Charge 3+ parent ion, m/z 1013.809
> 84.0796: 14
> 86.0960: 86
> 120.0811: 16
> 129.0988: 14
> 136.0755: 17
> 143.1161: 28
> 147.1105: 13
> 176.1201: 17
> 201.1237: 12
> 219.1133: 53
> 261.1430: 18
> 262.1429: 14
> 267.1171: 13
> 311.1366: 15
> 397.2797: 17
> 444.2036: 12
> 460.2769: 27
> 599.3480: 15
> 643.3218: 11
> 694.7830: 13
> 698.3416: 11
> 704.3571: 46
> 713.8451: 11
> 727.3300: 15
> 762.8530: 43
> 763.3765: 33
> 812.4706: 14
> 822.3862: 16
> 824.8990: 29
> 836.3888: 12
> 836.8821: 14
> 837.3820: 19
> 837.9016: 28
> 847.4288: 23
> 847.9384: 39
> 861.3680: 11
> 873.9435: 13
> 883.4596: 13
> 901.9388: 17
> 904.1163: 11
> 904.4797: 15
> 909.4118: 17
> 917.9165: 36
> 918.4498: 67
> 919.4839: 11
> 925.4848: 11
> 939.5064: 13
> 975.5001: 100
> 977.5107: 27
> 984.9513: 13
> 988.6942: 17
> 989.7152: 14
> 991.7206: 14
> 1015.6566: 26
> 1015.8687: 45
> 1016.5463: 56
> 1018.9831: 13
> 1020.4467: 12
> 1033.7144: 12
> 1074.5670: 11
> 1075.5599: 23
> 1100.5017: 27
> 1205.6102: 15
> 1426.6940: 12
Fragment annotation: 147.1105 y1 +K; 460.2769 y4 +ALE; 975.5001 y9; 1074.5670 y10 +V; 1205.6102 y11 +M; 727.3300 b13++; 762.8530 b14++ +A; 836.3888 b15++ +F; 917.9165 b16++ +Y; 909.4118 b16-NH3++; 143.1161 a2; 84.0796 imm K-NH3; 86.0960 imm L/I; 120.0811 imm F; 136.0755 imm Y
Best match: GIIDGEYDHVPEQAFYMVGTIDEALEK [90%]
Modified residues: none | Explained intensity: 31% | From protein: ATP synthase subunit beta (atpD, G4SWW9) | Location: 428-454

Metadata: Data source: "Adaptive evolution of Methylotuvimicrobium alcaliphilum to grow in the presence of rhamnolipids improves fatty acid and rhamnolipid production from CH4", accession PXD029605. Species of origin: Methylotuvimicrobium alcaliphilum 20Z. The study asks how a Methylotuvimicrobium alcaliphilum strain adapted by laboratory evolution to tolerate rhamnolipids differs from its parent when grown on methane without rhamnolipids. The wild-type and adapted (DASS) strains were grown in triplicate in Pi medium under methane–air, and cells were harvested at 24 and 48 h for whole-proteome analysis. Proteomic results were combined with metabolite and fatty acid measurements. Recorded for this sample: material: cells; medium: Pi medium with methane. Protein digestion was performed with trypsin. Tandem mass spectra were obtained on 6550 iFunnel Q-TOF LC/MS.